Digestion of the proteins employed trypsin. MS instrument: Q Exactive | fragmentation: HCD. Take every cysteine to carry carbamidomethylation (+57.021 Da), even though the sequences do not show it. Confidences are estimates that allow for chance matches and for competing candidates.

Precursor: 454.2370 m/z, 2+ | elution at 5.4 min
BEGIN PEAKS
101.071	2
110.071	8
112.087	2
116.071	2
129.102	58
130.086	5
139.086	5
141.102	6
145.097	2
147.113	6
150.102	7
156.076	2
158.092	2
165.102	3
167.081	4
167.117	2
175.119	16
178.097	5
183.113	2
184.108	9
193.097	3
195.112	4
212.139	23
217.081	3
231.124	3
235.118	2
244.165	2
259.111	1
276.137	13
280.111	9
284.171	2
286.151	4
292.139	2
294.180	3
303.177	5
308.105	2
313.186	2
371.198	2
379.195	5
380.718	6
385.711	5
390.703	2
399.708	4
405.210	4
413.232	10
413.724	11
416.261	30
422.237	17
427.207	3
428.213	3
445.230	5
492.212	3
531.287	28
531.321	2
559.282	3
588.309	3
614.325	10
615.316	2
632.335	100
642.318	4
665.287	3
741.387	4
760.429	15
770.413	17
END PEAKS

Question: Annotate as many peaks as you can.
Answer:
m/z 175.119: y1 +R
m/z 303.177: y2 +Q
m/z 416.261: y3 +I
m/z 531.287: y4 +D
m/z 632.335: y5 +T
m/z 760.429: y6 +K
m/z 380.718: y6²⁺
m/z 276.137: b2 +M[+15.9949]K
m/z 492.212: b4 +TD
m/z 158.092: y1-NH3
m/z 286.151: y2-NH3
m/z 614.325: y5-H2O
m/z 212.139: b2-CH4SO
m/z 259.111: b2-NH3
m/z 313.186: b3-CH4SO
m/z 428.213: b4-CH4SO
m/z 422.237: parent-CH4SO²⁺
m/z 445.230: parent-H2O²⁺
m/z 217.081: TD internal
m/z 101.071: imm(Q)
m/z 112.087: imm(R-NH3)

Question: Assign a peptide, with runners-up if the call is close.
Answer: M[+15.9949]KTDIQR [confident, 99%]

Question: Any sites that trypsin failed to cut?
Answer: 1 left uncut: after K2.

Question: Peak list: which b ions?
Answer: b2 and b4.

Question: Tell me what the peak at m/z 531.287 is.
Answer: The peak at m/z 531.287 comes from y4, that is, the last 4 residues (DIQR), charge 1+.

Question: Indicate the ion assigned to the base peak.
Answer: m/z 632.335 is identified as y5, representing the last 5 residues (TDIQR), charge 1+.